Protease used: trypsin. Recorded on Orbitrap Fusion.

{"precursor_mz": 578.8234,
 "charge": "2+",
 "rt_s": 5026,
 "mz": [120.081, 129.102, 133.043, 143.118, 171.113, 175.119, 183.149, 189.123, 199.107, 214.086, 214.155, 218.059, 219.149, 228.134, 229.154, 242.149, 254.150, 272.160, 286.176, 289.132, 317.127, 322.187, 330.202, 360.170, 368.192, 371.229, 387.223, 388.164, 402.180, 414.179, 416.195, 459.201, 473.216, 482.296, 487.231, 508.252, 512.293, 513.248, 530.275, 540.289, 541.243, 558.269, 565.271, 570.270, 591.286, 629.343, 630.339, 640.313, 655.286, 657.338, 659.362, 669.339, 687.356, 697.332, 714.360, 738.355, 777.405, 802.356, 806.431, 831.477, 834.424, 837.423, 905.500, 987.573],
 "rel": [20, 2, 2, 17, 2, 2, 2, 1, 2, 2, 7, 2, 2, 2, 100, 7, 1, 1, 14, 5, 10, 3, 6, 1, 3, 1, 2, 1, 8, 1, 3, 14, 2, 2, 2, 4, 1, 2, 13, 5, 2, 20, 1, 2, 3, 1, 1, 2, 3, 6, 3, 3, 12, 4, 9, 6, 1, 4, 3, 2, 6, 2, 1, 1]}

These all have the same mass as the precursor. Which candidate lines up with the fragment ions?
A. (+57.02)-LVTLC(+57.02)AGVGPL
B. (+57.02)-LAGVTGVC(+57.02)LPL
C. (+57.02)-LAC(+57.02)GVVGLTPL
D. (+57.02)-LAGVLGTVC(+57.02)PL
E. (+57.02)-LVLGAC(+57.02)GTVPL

The answer is (+57.02)-LAC(+57.02)GVVGLTPL, option C. Matched b and y fragment ions: 4 for A, 3 for B, 9 for C, 3 for D and 2 for E.

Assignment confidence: 0.90
Explained peaks:
| m/z | ion |
|---|---|
| 229.154 | y2 +PL |
| 330.202 | y3 +T |
| 171.113 | b1 +(+57.02)-L |
| 242.149 | b2 +A |
| 402.180 | b3 +C(+57.02) |
| 459.201 | b4 +G |
| 558.269 | b5 +V |
| 657.338 | b6 +V |
| 714.360 | b7 +G |
| 482.296 | y5-H2O |
| 143.118 | a1 |
| 214.155 | a2 |
| 530.275 | a5 |
| 629.343 | a6 |
| 199.107 | int(TP) |
| 218.059 | int(C(+57.02)G) |
| 254.150 | int(GLT-H2O) |
| 272.160 | int(GLT) |
| 317.127 | int(C(+57.02)GV) |
| 371.229 | int(VGLT) |
| 388.164 | int(AC(+57.02)GV) |
| 416.195 | int(C(+57.02)GVV) |
| 133.043 | C(cam) immonium |